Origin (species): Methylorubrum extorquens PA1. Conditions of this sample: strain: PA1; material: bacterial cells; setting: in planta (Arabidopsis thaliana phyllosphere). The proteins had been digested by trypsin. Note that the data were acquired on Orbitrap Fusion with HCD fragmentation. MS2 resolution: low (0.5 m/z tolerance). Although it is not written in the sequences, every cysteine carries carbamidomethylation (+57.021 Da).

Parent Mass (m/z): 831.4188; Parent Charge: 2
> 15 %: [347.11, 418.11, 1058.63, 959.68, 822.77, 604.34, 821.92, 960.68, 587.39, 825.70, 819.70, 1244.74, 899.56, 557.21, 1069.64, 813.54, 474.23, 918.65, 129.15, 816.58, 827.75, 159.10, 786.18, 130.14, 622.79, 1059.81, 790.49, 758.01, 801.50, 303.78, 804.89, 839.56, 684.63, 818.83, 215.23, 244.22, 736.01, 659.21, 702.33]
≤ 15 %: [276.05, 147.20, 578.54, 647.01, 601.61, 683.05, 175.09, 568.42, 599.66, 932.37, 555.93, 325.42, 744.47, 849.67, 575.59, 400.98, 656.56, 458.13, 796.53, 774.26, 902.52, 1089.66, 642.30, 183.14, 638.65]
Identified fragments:
ion	m/z
y1 +K	147.20
y4 +AQK	474.23
y5 +I	587.39
y6 +D	702.33
y8 +SI	902.52
y9 +G	959.68
y10 +V	1058.63
y11 +W	1244.74
y14++ +DGA	744.47
b1 +[Carbamyl]-M	175.09
b3 +DG	347.11
b4 +A	418.11
b5 +W	604.34
y1-H2O	129.15
prec-H2O++	822.77
imm(W)	159.10
y9 isotope	960.68
y10 isotope	1059.81
Interpretation: [Carbamyl]-MDGAWVGSIDIAQKK
Confidence in the match: 90%
Modifications: carbamylation on the N-terminus | Theoretical neutral mass: 1660.8243 Da | Mass error: -0.7 ppm | Share of listed intensity explained: 46% | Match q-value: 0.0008 | Species: Methylorubrum extorquens | Neutral mass: 1660.823 Da